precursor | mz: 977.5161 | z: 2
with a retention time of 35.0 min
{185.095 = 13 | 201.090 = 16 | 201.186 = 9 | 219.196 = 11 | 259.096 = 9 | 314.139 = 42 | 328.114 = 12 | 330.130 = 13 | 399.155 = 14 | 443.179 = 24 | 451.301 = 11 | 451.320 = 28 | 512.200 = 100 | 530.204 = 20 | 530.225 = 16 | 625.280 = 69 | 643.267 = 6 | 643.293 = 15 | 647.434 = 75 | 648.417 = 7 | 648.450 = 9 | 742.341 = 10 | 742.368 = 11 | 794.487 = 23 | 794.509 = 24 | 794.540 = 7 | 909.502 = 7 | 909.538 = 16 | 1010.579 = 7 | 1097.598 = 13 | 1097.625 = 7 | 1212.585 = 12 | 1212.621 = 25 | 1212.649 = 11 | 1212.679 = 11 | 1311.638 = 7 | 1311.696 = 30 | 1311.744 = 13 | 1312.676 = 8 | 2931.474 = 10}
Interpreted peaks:
| m/z | ion |
|---|---|
| 451.32 | y1 +K(+304.21) |
| 647.43 | y3 +PV |
| 794.51 | y4 +F |
| 909.54 | y5 +D |
| 1010.58 | y6 +T |
| 1097.63 | y7 +S |
| 1212.65 | y8 +D |
| 1311.70 | y9 +V |
| 185.10 | b2 +(+42.01)-AA |
| 314.14 | b3 +E |
| 443.18 | b4 +E |
| 530.20 | b5 +S |
| 643.29 | b6 +I |
| 742.37 | b7 +V |
| 512.20 | b5-18 |
| 625.28 | b6-18 |
| 330.13 | internal AEE |
Top candidate: (+42.01)-AAEESIVDSTDFPVK(+304.21)
Posterior probability: 0.99
Monoisotopic mass: 1952.9886 Da; Intensity explained: 66%; Bonds covered: 12 of 14; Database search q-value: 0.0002; Stretches of unproven order: A1-A2, P13-V14

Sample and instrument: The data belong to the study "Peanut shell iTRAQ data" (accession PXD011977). organism=Arachis hypogaea. Conditions of this sample: run type: fraction series; material: shell; extract: high-pH reversed-phase peptide fraction; itraq channels: mixed treatment conditions. Enzyme used for proteolysis: trypsin. MS used: TripleTOF 5600.